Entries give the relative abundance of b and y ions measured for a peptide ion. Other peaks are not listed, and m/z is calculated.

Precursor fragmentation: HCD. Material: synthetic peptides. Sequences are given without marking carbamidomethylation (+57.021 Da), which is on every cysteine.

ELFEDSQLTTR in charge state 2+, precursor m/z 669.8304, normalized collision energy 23
175.12	7 [y1]
243.13	52 [b2]
276.17	23 [y2]
353.20	1 [y6(2+)]
377.21	53 [y3]
390.20	17 [b3]
475.23	6 [y8(2+)]
490.30	33 [y4]
519.24	10 [b4]
548.77	85 [y9(2+)]
605.31	8 [y10(2+)]
618.36	22 [y5]
634.27	6 [b5]
705.39	50 [y6]
721.30	2 [b6]
820.42	100 [y7]
849.36	5 [b7]
949.46	86 [y8]
962.45	7 [b8]
1063.49	3 [b9]
1096.53	86 [y9]
1164.54	1 [b10]
1209.61	1 [y10]

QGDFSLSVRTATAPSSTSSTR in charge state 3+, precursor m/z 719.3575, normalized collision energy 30
175.12	8 [y1]
186.09	9 [b2]
301.11	12 [b3]
363.20	2 [y3]
411.70	74 [y8(2+)]
447.22	7 [y9(2+)]
448.18	2 [b4]
450.23	7 [y4]
546.28	2 [b10(2+)]
551.28	9 [y5]
581.80	2 [b11(2+)]
632.32	2 [b12(2+)]
638.31	22 [y6]
661.84	16 [y13(2+)]
711.37	22 [y14(2+)]
725.34	31 [y7]
735.33	3 [b7]
754.89	83 [y15(2+)]
811.43	56 [y16(2+)]
822.40	100 [y8]
854.94	96 [y17(2+)]
893.43	16 [y9]
928.48	49 [y18(2+)]
985.99	37 [y19(2+)]
994.48	20 [y10]
1014.50	36 [y20(2+)]
1065.52	4 [y11]
1166.56	4 [y12]
1263.63	3 [b12]
1334.67	5 [b13]

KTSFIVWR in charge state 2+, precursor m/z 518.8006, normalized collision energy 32
159.09	2 [immonium W]
175.12	14 [y1]
230.15	10 [b2]
287.18	1 [y4(2+)]
317.18	1 [b3]
360.71	1 [y5(2+)]
361.20	8 [y2]
460.27	17 [y3]
464.25	1 [b4]
573.35	20 [y4]
577.33	2 [b5]
676.40	2 [b6]
720.42	20 [y5]
807.45	94 [y6]
862.48	1 [b7]
908.50	100 [y7]

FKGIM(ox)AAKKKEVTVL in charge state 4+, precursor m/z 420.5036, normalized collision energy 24
132.10	35 [y1]
231.17	1 [y2]
276.17	6 [b2]
297.16	1 [b5(2+)]
332.68	1 [b6(2+)]
333.19	1 [b3]
446.28	1 [b4]
449.93	2 [b12(3+)]
468.61	1 [y13(3+)]
483.61	18 [b13(3+)]
496.29	1 [b9(2+)]
511.31	7 [y14(3+)]
516.64	100 [b14(3+)]
543.85	1 [y10(2+)]
560.34	1 [b10(2+)]
624.86	1 [b11(2+)]
664.35	1 [b6]
674.39	5 [b12(2+)]
724.92	3 [b13(2+)]
735.39	1 [b7]

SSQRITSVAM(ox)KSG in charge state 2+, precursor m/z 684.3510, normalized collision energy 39
291.17	36 [y3]
430.24	15 [b8(2+)]
459.23	26 [b4]
509.24	9 [y5]
572.32	14 [b5]
673.36	14 [b6]
760.39	36 [b7]
859.46	58 [b8]
930.50	100 [b9]
1077.54	27 [b10]

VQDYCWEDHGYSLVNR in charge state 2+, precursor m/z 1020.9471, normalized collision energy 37
175.12	29 [y1]
228.13	33 [b2]
289.16	16 [y2]
343.16	51 [b3]
388.23	14 [y3]
588.35	24 [y5]
751.41	16 [y6]
808.43	66 [y7]
945.49	100 [y8]
1060.52	28 [y9]
1189.56	34 [y10]
1375.64	19 [y11]

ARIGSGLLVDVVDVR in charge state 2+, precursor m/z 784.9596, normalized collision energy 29
175.12	9 [y1]
228.15	2 [b2]
274.19	100 [y2]
389.21	2 [y3]
485.28	1 [b5]
488.28	1 [y4]
491.79	1 [b10(2+)]
541.32	1 [b11(2+)]
587.35	16 [y5]
648.37	1 [b13(2+)]
655.39	1 [b7]
671.39	1 [y13(2+)]
702.38	1 [y6]
801.45	2 [y7]
867.54	2 [b9]
914.53	2 [y8]
982.57	15 [b10]
1027.61	1 [y9]
1081.64	1 [b11]
1084.64	1 [y10]
1171.67	1 [y11]
1180.70	1 [b12]
1228.69	2 [y12]
1295.73	56 [b13]
1341.77	2 [y13]
1394.80	2 [b14]

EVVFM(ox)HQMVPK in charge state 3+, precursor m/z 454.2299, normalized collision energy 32
147.11	34 [y1]
229.12	9 [b2]
244.17	100 [y2]
343.23	8 [y3]
370.20	17 [y6(2+)]
443.72	14 [y7(2+)]
474.27	6 [y4]
517.25	28 [y8(2+)]
566.79	8 [y9(2+)]
602.33	9 [y5]
739.39	23 [y6]
886.43	4 [y7]

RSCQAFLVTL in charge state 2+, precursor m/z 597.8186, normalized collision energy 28
132.10	10 [y1]
233.15	72 [y2]
302.14	9 [b5(2+)]
332.22	5 [y3]
375.67	15 [b6(2+)]
432.21	17 [b7(2+)]
481.75	5 [b8(2+)]
532.27	20 [b9(2+)]
603.27	20 [b5]
750.34	55 [b6]
863.42	92 [b7]
962.49	100 [b8]
1063.54	7 [b9]

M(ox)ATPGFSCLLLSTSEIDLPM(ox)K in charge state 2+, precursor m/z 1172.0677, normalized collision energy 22
219.08	18 [b2]
320.13	14 [b3]
391.20	37 [y3]
474.20	1 [b5]
504.29	11 [y4]
619.31	10 [y5]
621.27	7 [b6]
708.30	3 [b7]
732.40	4 [y6]
861.44	3 [y7]
868.33	2 [b8]
948.47	8 [y8]
981.42	5 [b9]
1012.51	100 [y18(2+)]
1049.52	7 [y9]
1063.03	21 [y19(2+)]
1094.50	9 [b10]
1136.55	27 [y10]
1207.58	15 [b11]
1249.63	18 [y11]
1294.62	4 [b12]
1362.72	8 [y12]
1395.66	2 [b13]
1475.80	3 [y13]
1482.70	1 [b14]
1611.74	1 [b15]
1635.83	5 [y14]
1722.87	9 [y15]
1724.82	4 [b16]
1839.85	3 [b17]
1869.93	1 [y16]
1952.93	7 [b18]

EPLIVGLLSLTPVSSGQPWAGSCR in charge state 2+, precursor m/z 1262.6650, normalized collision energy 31
175.12	19 [y1]
227.10	7 [b2]
335.15	7 [y2]
340.19	18 [b3]
453.27	11 [b4]
479.20	18 [y4]
550.24	9 [y5]
609.36	20 [b6]
722.44	18 [b7]
833.37	39 [y7]
1192.52	7 [y11]
1388.64	100 [y13]
1489.69	43 [y14]
1602.77	23 [y15]
1689.80	43 [y16]
1802.89	9 [y17]
1972.99	7 [y19]

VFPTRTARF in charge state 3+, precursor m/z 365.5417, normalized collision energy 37
166.09	28 [y1]
247.14	5 [b2]
322.19	6 [y2]
325.69	3 [y5(2+)]
351.70	49 [b6(2+)]
376.21	12 [y6(2+)]
393.22	7 [y3]
424.74	100 [y7(2+)]
494.27	20 [y4]
498.27	13 [y8(2+)]

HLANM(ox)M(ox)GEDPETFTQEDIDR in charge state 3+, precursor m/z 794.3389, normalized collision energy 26
175.12	8 [y1]
251.15	3 [b2]
290.15	12 [y2]
292.14	7 [b5(2+)]
322.19	2 [b3]
365.65	4 [b6(2+)]
394.16	4 [b7(2+)]
403.23	9 [y3]
436.23	4 [b4]
438.71	8 [y7(2+)]
458.69	4 [b8(2+)]
512.24	8 [y8(2+)]
516.20	12 [b9(2+)]
518.26	18 [y4]
562.76	7 [y9(2+)]
564.73	8 [b10(2+)]
583.27	13 [b5]
629.25	13 [b11(2+)]
647.30	35 [y5]
675.81	48 [y11(2+)]
679.77	20 [b12(2+)]
730.30	13 [b6]
775.36	41 [y6]
787.32	7 [b7]
803.83	8 [b14(2+)]
876.41	70 [y7]
916.37	26 [b8]
1023.47	37 [y8]
1031.39	100 [b9]
1124.52	37 [y9]
1253.56	10 [y10]
1257.49	18 [b11]
1350.62	19 [y11]
1358.54	9 [b12]
1465.64	4 [y12]